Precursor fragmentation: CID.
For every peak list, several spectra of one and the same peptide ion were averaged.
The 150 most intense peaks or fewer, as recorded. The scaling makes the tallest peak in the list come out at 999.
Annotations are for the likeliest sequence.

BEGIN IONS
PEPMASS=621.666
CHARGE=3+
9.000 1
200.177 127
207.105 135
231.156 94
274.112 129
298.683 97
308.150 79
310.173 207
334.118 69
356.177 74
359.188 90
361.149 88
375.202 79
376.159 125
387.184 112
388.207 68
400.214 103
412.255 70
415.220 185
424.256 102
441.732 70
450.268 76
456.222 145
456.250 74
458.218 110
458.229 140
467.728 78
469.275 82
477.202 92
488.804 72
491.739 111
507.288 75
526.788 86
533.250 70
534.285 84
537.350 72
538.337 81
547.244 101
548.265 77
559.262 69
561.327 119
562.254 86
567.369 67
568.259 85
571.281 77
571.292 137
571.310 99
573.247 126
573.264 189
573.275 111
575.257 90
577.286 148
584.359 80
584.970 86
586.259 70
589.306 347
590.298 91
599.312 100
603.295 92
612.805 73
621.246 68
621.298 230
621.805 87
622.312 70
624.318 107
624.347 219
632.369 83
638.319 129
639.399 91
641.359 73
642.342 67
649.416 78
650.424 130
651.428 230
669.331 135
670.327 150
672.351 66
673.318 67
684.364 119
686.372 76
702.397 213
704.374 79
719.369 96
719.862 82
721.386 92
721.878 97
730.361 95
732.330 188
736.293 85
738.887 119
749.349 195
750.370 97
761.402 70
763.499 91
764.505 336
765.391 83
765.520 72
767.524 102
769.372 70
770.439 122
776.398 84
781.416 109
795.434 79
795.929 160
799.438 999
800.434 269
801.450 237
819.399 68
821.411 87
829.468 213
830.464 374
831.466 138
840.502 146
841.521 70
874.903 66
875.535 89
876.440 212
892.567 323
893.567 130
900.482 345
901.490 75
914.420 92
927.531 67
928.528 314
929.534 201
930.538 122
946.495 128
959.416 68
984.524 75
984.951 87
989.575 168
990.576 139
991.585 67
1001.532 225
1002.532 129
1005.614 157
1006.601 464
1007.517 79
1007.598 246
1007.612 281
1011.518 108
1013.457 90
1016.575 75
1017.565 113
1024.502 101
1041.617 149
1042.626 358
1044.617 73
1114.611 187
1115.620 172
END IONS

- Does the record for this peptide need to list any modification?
  Yes, it is modified: carbamidomethylation on C2.

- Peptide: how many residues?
  Number of residues: 16.

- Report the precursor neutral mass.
  In daltons, 1861.976, from (m/z − 1.00728) × 3.

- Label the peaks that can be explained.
  * 589.31 = y5
* 702.40 = y6 +L
* 799.44 = y7 +P
* 400.21 = y7^2
* 900.48 = y8 +T
* 1001.53 = y9 +T
* 1114.61 = y10 +L
* 738.89 = y13^2 +SFQ
* 795.43 = y14^2 +L
* 274.11 = b2 +LC(cam)
* 749.35 = b6
* 571.29 = y5-H2O
* 684.36 = y6-H2O
* 781.42 = y7-H2O
* 441.73 = y8-H2O^2
* 984.52 = y9-NH3
* 686.37 = y12-H2O^2
* 730.36 = y13-NH3^2
* 456.22 = b4-H2O
* 603.30 = b5-H2O
* 732.33 = b6-NH3
* 776.40 = b14-H2O^2
* 361.15 = internal-C(cam)LS
* 800.43 = y7 13C
* 801.45 = y7 13C2
* 901.49 = y8 13C
* 1002.53 = y9 13C
* 1115.62 = y10 13C

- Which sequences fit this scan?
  {"LC(cam)LSFQLTTPLGHTFK": "secure"}

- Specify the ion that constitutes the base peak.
  m/z 799.438 is identified as y7, representing the last 7 residues (PLGHTFK), charge 1+.